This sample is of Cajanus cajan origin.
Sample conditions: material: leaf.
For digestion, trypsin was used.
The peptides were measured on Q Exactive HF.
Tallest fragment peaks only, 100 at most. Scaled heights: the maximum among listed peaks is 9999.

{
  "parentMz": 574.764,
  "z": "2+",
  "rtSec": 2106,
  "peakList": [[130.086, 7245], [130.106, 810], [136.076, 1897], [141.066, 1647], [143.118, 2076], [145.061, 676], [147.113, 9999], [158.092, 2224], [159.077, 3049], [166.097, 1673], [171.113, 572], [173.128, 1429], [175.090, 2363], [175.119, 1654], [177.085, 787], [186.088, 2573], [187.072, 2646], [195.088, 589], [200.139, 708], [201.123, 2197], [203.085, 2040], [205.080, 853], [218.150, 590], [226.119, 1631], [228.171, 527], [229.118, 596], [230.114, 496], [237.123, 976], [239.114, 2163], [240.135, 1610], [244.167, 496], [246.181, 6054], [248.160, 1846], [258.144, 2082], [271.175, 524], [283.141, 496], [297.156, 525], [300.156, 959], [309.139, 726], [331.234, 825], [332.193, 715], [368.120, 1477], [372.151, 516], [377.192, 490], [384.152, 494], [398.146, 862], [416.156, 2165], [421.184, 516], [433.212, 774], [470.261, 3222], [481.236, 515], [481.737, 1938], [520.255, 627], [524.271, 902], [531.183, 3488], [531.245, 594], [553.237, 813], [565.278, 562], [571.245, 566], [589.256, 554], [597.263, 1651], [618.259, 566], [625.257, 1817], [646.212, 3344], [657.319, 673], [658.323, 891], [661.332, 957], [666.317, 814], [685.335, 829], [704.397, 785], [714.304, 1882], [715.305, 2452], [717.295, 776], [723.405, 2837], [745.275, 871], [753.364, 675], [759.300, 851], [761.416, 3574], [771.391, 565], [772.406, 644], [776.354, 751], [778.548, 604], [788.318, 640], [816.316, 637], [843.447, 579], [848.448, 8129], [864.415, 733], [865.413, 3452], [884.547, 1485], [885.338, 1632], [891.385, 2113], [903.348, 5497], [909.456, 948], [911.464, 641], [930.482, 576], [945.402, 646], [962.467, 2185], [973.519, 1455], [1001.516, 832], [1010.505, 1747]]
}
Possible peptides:
1) SGLDDHYDVK | very strong, 99%
Mods: none
Chemical formula: C49H73N13O19
Theoretical neutral mass: 1147.5146 Da
Explained intensity: 34%
Backbone bonds with an ion: 9 of 9
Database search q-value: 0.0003
Protein: Cullin-associated NEDD8-dissociated protein 1 (KK1_026009, A0A151SBE1)
Precursor neutral mass: 1147.513 Da
Residues whose order the peaks leave open: none
Identified fragments: 130.086 is y1-NH3, 136.076 is immonium Y, 145.061 is b2, 147.113 is y1, 228.171 is y2-H2O, 240.135 is b3-H2O, 246.181 is y2, 258.144 is b3, 368.120 is DDH internal, 416.156 is DHY internal, 524.271 is y4, 531.183 is DDHY internal, 531.245 is y9(2+), 597.263 is a6, 625.257 is b6, 661.332 is y5, 776.354 is y6, 788.318 is b7, 885.338 is b8-H2O, 891.385 is y7, 903.348 is b8
Apparently also in the isolation window: DAISGGSTQAIK, 2+, precursor 574.30. Ions: 187.072 is b2, 300.156 is b3, 331.234 is y3, 704.397 is y7, 761.416 is y8, 848.448 is y9